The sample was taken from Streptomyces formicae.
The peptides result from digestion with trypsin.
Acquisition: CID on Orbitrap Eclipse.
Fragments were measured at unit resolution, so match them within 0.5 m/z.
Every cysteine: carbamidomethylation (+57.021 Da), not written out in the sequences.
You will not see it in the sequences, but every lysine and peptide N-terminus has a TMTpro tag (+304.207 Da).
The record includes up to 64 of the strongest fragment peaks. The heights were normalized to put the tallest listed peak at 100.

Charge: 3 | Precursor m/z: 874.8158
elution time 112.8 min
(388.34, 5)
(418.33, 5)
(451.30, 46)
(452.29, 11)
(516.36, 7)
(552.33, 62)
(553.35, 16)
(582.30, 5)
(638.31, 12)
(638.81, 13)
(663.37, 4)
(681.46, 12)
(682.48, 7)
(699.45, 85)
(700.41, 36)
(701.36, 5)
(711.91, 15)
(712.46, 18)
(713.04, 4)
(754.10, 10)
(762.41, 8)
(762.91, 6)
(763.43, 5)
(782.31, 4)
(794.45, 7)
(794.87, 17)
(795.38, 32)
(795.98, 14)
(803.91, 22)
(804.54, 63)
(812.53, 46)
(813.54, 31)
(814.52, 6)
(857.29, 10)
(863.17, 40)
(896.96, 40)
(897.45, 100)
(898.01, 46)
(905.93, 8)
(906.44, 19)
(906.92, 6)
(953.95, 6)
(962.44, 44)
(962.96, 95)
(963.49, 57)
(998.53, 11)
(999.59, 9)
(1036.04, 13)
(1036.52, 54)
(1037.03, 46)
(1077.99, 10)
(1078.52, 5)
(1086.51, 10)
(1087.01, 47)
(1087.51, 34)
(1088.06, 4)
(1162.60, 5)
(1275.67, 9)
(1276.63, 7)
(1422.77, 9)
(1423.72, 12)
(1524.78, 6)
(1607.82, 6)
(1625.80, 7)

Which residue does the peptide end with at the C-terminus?
K = lysine.

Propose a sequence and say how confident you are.
ISGEQLDDLFTTWLFTK
How sure: 99%

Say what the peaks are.
418.33 = b1 | 451.30 = y1 | 452.29 = y1 iso1 | 552.33 = y2 | 553.35 = y2 iso1 | 638.81 = b9++ | 663.37 = a4 | 681.46 = y3-H2O | 699.45 = y3 | 700.41 = y3 iso1 | 711.91 = b10++ | 762.41 = b11++ | 794.45 = y4-H2O | 803.91 = b12-H2O++ | 812.53 = y4 | 813.54 = y4 iso1 | 896.96 = b13-H2O++ | 906.44 = b13++ | 962.96 = b14++ | 998.53 = y5 | 1036.52 = b15++ | 1077.99 = b16-H2O++ or b16-NH3++ | 1087.01 = b16++ | 1162.60 = b8 | 1275.67 = b9 | 1276.63 = b9 iso1 | 1422.77 = b10 | 1607.82 = b12-NH3

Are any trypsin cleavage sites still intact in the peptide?
No missed sites.